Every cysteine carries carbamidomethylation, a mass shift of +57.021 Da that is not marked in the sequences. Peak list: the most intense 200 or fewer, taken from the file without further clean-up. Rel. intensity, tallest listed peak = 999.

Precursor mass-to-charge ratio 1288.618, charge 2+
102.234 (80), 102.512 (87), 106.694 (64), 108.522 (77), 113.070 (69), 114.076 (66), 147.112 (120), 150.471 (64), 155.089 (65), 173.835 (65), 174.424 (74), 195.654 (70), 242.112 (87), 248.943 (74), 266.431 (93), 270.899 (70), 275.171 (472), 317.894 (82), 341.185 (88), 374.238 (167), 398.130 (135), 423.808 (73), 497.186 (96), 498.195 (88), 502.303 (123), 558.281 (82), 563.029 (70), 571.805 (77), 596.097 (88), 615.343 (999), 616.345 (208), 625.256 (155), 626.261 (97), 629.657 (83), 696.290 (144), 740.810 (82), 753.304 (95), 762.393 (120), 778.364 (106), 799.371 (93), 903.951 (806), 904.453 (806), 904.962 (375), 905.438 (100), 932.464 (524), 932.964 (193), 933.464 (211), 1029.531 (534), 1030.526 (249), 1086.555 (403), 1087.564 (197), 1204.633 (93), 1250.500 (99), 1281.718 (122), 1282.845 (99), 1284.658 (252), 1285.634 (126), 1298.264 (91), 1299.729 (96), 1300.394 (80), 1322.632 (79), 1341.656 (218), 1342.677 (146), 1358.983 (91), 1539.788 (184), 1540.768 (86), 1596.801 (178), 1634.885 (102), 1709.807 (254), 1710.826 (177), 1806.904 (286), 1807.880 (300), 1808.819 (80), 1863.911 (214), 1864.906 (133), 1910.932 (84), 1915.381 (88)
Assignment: GNDGAVGAAGPP[+15.9949]GPTGPTGPP[+15.9949]GFP[+15.9949]GAVGAK (35%)
Precursor neutral mass: 2575.221 Da
Interpreted peaks:
y7: 615.343
y20++: 903.951
y20++ iso1: 904.453
y11: 1029.531
y21++: 932.464
y3: 275.171
y12: 1086.555
y20++ iso2: 904.962
y20: 1806.904
y14: 1284.658
y11 iso1: 1030.526
y15: 1341.656
y21: 1863.911
y21++ iso2: 933.464
y7 iso1: 616.345
y12 iso1: 1087.564
y21++ iso1: 932.964
y17: 1539.788
y18: 1596.801
y4: 374.238
b8-NH3: 625.256
b9-NH3: 696.290
b5-NH3: 398.130
y21 iso1: 1864.906
y6: 502.303
y1: 147.112
b8-NH3 iso1: 626.261
b10-NH3: 753.304
internal P[+15.9949]GA: 242.112

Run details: The digestion used trypsin. Measured on LTQ Orbitrap Velos.